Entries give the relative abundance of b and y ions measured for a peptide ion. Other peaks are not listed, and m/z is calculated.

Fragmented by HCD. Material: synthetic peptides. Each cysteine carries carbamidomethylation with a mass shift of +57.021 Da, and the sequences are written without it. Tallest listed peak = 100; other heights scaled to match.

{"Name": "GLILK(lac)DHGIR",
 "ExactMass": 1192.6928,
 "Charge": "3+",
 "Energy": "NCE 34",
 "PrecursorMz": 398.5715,
 "mz_array": [171.113,175.119,241.645,288.203,299.159,345.224,399.217,425.245,455.759,482.283,512.301,597.310,797.426,910.510],
 "intensity_array": [13,67,8,13,4,22,100,4,32,68,22,44,49,20],
 "ann": ["b2","y1","y4++","y2","y5++","y3","y6++","b7++","y7++","y4","y8++","y5","y6","y7"]}

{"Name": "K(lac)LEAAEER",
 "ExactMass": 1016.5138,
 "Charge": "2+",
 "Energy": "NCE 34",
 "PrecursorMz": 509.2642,
 "mz_array": [175.119,304.162,314.207,433.204,443.250,504.241,514.287,575.278,704.321,817.405],
 "intensity_array": [10,16,12,4,10,12,1,33,100,38],
 "ann": ["y1","y2","b2","y3","b3","y4","b4","y5","y6","y7"]}

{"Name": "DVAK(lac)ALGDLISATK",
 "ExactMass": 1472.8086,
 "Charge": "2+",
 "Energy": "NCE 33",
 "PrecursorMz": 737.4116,
 "mz_array": [147.113,215.103,248.160,286.140,319.198,406.230,459.269,486.256,519.314,557.293,594.845,632.398,670.377,747.425,804.446,917.530,955.509,988.567,1188.683,1259.721],
 "intensity_array": [10,40,11,22,9,43,5,21,13,18,3,15,9,10,60,59,1,100,15,14],
 "ann": ["y1","b2","y2","b3","y3","y4","y9++","b4","y5","b5","y11++","y6","b6","y7","y8","y9","b9","y10","y11","y12"]}

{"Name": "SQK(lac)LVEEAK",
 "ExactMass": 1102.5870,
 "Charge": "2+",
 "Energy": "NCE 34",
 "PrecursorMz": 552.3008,
 "mz_array": [147.113,216.098,218.150,347.193,416.214,444.755,476.235,508.785,529.298,575.304,628.366,688.388,757.409,886.452,888.504],
 "intensity_array": [35,54,50,23,60,6,51,2,6,79,2,95,2,4,100],
 "ann": ["y1","b2","y2","y3","b3","y7++","y4","y8++","b4","y5","b5","y6","b6","b7","y7"]}

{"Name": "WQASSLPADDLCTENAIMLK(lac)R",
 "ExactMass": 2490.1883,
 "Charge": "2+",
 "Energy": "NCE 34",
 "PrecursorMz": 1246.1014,
 "mz_array": [175.119,315.145,375.235,386.182,473.214,488.319,619.360,673.330,917.524,1046.566],
 "intensity_array": [83,100,54,39,18,14,69,15,32,21],
 "ann": ["y1","b2","y2","b3","b4","y3","y4","b6","y7","y8"]}